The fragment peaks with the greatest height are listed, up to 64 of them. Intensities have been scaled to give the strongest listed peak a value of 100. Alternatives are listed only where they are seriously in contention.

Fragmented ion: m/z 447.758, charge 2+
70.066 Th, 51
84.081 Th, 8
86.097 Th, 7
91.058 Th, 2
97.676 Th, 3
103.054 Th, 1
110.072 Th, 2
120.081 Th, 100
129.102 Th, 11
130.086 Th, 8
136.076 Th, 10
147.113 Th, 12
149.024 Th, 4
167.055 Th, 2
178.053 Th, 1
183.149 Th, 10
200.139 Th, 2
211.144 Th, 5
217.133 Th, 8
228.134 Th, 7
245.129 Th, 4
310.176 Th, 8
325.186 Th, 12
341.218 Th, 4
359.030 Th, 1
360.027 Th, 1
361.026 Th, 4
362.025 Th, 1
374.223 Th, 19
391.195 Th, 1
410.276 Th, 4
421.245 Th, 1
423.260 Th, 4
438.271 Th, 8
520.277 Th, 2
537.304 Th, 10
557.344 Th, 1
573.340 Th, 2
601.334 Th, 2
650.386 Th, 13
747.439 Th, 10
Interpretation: FPLNLYK
Est. probability: 99%
Alternatives: nothing close
Modified residues: none | Chemical formula: C45H67N9O10 | Matched intensity: 92% | Cleavages seen: 6 of 6 | From protein: Uncharacterized protein (LtaPh_3642500, A0A640KVA3) | Position in protein: 111-117 | Protein's organism: Leishmania tarentolae | Order taken from the database: none
Peak assignments:
70.066 Th, 51 (imm. P)
84.081 Th, 8 (imm. K-NH3)
86.097 Th, 7 (imm. L/I)
91.058 Th, 2 (unknown)
97.676 Th, 3 (unknown)
103.054 Th, 1 (unknown)
110.072 Th, 2 (unknown)
120.081 Th, 100 (imm. F)
129.102 Th, 11 (y1-H2O+)
130.086 Th, 8 (y1-NH3+)
136.076 Th, 10 (imm. Y)
147.113 Th, 12 (y1+)
149.024 Th, 4 (unknown)
167.055 Th, 2 (unknown)
178.053 Th, 1 (unknown)
183.149 Th, 10 (int PL-CO)
200.139 Th, 2 (int LN-CO)
211.144 Th, 5 (int PL)
217.133 Th, 8 (a2+)
228.134 Th, 7 (int LN)
245.129 Th, 4 (b2+)
310.176 Th, 8 (y2+)
325.186 Th, 12 (int PLN)
341.218 Th, 4 (int LNL)
359.030 Th, 1 (unknown)
360.027 Th, 1 (unknown)
361.026 Th, 4 (unknown)
362.025 Th, 1 (unknown)
374.223 Th, 19 (y6++)
391.195 Th, 1 (int NLY)
410.276 Th, 4 (unknown)
421.245 Th, 1 (unknown)
423.260 Th, 4 (y3+)
438.271 Th, 8 (int PLNL)
520.277 Th, 2 (y4-NH3+)
537.304 Th, 10 (y4+)
557.344 Th, 1 (unknown)
573.340 Th, 2 (unknown)
601.334 Th, 2 (int PLNLY)
650.386 Th, 13 (y5+)
747.439 Th, 10 (y6+)

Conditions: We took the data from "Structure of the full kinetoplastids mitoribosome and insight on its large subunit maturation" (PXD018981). The study's record names Leishmania tarentolae and Trypanosoma cruzi cruzi. The digestion used trypsin. Fragment spectra were generated by HCD and measured on Q Exactive.